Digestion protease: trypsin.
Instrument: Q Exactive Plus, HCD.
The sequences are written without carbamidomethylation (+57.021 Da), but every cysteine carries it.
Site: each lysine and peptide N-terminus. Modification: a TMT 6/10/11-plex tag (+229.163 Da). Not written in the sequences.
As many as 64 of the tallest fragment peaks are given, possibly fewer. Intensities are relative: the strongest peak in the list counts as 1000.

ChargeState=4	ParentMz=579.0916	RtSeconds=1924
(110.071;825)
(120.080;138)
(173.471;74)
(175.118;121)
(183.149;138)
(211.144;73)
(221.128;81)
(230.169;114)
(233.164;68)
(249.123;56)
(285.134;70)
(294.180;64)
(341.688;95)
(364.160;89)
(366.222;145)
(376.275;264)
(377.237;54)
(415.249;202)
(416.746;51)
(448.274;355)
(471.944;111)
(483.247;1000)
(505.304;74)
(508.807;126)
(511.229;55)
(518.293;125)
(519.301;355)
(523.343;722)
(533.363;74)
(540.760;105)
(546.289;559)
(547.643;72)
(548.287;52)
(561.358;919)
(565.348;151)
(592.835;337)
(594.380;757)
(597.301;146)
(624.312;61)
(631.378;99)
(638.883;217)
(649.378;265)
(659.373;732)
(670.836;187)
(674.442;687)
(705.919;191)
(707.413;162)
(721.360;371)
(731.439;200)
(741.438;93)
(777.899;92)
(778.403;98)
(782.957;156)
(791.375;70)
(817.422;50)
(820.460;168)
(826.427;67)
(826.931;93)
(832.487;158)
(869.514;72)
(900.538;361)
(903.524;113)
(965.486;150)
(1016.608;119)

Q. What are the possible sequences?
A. {"FAIIPEHFILATHAFK": 0.99}

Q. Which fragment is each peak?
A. 110.071: immonium H; 120.080: immonium F; 183.149: internal-IP-CO; 211.144: internal-IP; 230.169: cleaved tag; 285.134: internal-HF; 364.160: internal-PEH; 366.222: y(4)++; 376.275: y(1); 377.237: b(1); 416.746: y(5)++; 448.274: b(2); 471.944: y(10)+++; 508.807: y(7)++; 511.229: internal-PEHF; 519.301: b(7)++; 523.343: y(2); 533.363: a(3); 561.358: b(3); 565.348: y(8)++; 592.835: b(8)++; 594.380: y(3); 624.312: internal-PEHFI; 638.883: y(9)++; 649.378: b(9)++; 674.442: b(4); 705.919: b(10)++; 707.413: y(10)++; 731.439: y(4); 741.438: b(11)++; 782.957: b(12)-H2O++; 820.460: y(12)++; 832.487: y(5); 900.538: b(6); 903.524: y(6); 1016.608: y(7)

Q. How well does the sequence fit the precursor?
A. The deviation from the calculated m/z of 579.0935 is -3.4 ppm.

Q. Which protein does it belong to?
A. Acyl-coenzyme A diphosphatase SCS3 (SCS3, G0S3N1, Chaetomium thermophilum), residues 427 to 442.

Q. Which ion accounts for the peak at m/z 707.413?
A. The ion at m/z 707.413 is y(10)++, corresponding to the last 10 residues (HFILATHAFK), charge 2+.